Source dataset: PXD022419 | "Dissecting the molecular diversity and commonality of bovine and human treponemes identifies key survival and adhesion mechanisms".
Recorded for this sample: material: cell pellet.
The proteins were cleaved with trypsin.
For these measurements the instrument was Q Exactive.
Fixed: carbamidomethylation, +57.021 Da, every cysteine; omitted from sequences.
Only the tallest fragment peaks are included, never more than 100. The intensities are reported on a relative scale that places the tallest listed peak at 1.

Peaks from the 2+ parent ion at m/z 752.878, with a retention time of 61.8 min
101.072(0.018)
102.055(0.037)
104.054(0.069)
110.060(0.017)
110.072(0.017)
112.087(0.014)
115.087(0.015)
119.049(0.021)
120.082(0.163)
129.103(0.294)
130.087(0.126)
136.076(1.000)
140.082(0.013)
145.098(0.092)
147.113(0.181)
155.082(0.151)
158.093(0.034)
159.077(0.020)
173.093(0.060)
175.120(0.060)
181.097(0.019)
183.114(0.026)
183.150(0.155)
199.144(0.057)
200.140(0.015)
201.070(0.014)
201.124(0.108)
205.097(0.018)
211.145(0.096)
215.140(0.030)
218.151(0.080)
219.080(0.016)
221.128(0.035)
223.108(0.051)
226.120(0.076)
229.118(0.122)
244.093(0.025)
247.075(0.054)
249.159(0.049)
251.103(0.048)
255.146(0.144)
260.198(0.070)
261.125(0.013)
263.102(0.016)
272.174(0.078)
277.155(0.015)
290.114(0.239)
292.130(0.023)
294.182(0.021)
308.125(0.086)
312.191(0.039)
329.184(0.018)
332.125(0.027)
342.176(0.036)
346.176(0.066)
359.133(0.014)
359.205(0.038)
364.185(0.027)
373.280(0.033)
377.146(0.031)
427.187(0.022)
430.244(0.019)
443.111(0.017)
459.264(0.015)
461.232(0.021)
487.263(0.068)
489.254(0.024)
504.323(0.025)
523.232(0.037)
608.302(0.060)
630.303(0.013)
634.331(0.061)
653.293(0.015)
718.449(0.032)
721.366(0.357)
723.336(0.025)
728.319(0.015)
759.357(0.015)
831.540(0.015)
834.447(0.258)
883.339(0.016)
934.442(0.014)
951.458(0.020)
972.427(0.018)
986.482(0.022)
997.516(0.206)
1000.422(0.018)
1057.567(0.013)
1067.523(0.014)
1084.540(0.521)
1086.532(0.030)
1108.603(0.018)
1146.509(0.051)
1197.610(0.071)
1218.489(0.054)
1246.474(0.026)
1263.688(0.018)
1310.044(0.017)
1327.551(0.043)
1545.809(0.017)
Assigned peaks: {"y1": 175.120, "y2": 272.174, "y3": 359.205, "y4": 430.244, "y5": 487.263, "y6": 634.331, "y7": 721.366, "y8": 834.447, "y9": 997.516, "y10": 1084.540, "y11": 1197.610, "b3": 308.125, "y1-NH3": 158.093, "y2-NH3": 255.146, "y3-NH3": 342.176, "y10-NH3": 1067.523, "b3-H2O": 290.114, "b6-H2O": 653.293, "internal-AS": 159.077, "internal-LS-H2O": 183.114, "internal-LS": 201.124, "internal-FG": 205.097, "internal-SY-CO": 223.108, "internal-YL-CO": 249.159, "internal-SY": 251.103, "internal-YL": 277.155, "internal-SFG": 292.130, "internal-SYL-H2O": 346.176, "internal-SYL": 364.185, "Imm-R-NH3": 112.087, "Imm-F": 120.082, "Imm-Y": 136.076}
Likeliest peptide: GSYLSYISFGASPR
ID confidence: 0.99
Theoretical neutral mass: 1503.7358 Da
Source protein: AAA family ATPase (FUT82_11425, A0A0B7GT59)
Location: 252-265
Order not shown by the fragments: G1-Y3